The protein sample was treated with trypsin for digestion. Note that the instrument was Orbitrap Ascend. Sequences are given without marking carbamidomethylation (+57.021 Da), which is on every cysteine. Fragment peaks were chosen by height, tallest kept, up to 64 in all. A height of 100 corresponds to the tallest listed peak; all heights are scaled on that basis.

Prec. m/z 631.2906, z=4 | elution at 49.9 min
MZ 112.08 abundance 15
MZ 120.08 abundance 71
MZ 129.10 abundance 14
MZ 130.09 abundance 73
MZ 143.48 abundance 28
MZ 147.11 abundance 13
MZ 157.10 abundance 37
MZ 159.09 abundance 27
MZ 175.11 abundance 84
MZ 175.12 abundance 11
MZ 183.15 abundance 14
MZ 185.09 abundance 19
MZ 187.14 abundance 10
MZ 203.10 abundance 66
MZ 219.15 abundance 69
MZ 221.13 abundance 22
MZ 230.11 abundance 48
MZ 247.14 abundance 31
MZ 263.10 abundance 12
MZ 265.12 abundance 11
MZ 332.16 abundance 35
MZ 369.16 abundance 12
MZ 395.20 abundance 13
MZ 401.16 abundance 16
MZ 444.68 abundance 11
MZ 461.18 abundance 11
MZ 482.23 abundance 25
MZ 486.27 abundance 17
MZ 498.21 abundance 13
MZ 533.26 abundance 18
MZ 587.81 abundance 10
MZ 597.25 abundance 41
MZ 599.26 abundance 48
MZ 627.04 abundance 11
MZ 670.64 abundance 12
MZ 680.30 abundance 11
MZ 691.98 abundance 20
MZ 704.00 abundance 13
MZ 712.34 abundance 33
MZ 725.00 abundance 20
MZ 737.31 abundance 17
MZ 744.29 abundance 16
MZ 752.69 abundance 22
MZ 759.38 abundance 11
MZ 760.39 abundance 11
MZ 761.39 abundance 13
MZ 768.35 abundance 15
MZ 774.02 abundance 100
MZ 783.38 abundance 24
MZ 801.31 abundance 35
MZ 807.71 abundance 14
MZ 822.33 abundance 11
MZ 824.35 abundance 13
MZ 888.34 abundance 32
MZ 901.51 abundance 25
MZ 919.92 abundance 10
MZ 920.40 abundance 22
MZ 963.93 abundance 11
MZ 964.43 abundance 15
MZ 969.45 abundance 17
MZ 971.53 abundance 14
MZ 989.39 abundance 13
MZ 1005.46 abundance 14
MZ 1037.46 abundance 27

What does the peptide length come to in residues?
The peptide has 22 residues.

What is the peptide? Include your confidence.
TTFVFLDHLKDTDTSGM(ox)DSTM(ox)K
Confidence in the match: 99%

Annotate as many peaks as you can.
120.08 is immonium F | 129.10 is y1-H2O | 130.09 is y1-NH3 | 147.11 is y1 | 175.11 is a2 | 185.09 is b2-H2O | 203.10 is b2 | 219.15 is internal FV-CO | 247.14 is internal FV | 332.16 is b3-H2O | 369.16 is y7-CH4SO++ | 395.20 is y3 | 401.16 is y7++ | 444.68 is y8++ | 482.23 is y4 | 533.26 is y5-CH4SO | 597.25 is y5 | 627.04 is p-NH3++++ | 680.30 is y6-CH4SO | 691.98 is y18+++ | 725.00 is y19+++ | 744.29 is y6 | 774.02 is y20+++ | 801.31 is y7 | 807.71 is y21+++ | 824.35 is y8-CH4SO | 888.34 is y8 | 963.93 is y17++ | 964.43 is y17++ iso1 | 989.39 is y9 | 1005.46 is y18-CH4SO++ | 1037.46 is y18++

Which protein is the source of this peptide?
Chromosome condensation protein dpy-27 (dpy-27, P48996), residues 675 to 696.